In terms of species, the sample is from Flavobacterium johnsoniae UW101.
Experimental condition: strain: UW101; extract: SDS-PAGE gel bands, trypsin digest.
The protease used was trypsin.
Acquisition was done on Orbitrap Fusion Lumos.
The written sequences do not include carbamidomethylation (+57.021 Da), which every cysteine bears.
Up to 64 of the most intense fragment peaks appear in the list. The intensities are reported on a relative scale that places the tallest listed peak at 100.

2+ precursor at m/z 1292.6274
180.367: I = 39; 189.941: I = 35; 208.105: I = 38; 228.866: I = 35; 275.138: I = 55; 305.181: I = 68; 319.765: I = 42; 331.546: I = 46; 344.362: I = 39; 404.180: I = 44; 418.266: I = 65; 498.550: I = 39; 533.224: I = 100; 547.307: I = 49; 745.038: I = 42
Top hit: (+26)-TFEEWNQTDDLRSYLIEITGK (prob. 40%)
Precursor neutral mass: 2583.240 Da
Assigned peaks: b4 533.224; y3 305.181; y4 418.266; b2 275.138; y5 547.307; b3 404.180